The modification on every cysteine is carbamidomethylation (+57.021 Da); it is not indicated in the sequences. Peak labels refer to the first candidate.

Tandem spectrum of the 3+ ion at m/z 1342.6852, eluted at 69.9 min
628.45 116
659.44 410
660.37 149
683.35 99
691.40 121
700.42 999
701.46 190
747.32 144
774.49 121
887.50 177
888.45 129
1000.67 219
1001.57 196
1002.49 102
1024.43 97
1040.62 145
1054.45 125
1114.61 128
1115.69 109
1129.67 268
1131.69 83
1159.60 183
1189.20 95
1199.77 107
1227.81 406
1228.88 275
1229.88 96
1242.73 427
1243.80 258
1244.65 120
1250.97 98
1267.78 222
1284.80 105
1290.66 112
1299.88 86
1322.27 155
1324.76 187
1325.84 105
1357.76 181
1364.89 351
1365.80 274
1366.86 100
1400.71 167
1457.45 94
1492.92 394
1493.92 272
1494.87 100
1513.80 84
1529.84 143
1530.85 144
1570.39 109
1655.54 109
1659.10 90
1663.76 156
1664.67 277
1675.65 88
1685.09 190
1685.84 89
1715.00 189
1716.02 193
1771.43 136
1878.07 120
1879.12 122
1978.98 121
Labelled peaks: 659.44 (y5), 774.49 (y6), 887.50 (y7), 1000.67 (y8), 1129.67 (y9), 1242.73 (y10), 1357.76 (y11), 1529.84 (y13), 1715.00 (y15), 1878.07 (y16), 1978.98 (y17), 1267.78 (y23 2+), 700.42 (b6), 1114.61 (b10), 1227.81 (b11), 1364.89 (b12), 1492.92 (b13), 1675.65 (b31-H2O 2+), 1199.77 (a11), 1284.80 (b24 2+ or b35 3+), 660.37 (y5 13C), 701.46 (b6 13C), 1115.69 (b10 13C), 1228.88 (b11 13C), 1243.80 (y10 13C), 1365.80 (b12 13C), 1493.92 (b13 13C), 1530.85 (y13 13C), 1716.02 (y15 13C), 1879.12 (y16 13C)
Call: RFALPN[Deamidated]STILIHQPAMGQATYGQATDIEILDNEIQR
Estimated probability: 0.95
Alternative assignments: nothing close
Modifications: deamidation on N6 | Calculated monoisotopic mass: 4025.0317 Da | Intensity explained: 62% | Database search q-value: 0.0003 | From protein: ATP-dependent Clp protease proteolytic subunit (clpP, U1F3J3) | Organism: Cutibacterium granulosum | Residues whose order the peaks leave open: R1-N6, S7-L10, P14-A19, G22-Q23, A24-T25, N32-R36

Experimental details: The origin of the sample is Cutibacterium granulosum DSM 20700. The protease used was trypsin. Fragment spectra were generated by CID and measured on Orbitrap Fusion Lumos. Expect fragment mass errors of up to 0.5 m/z.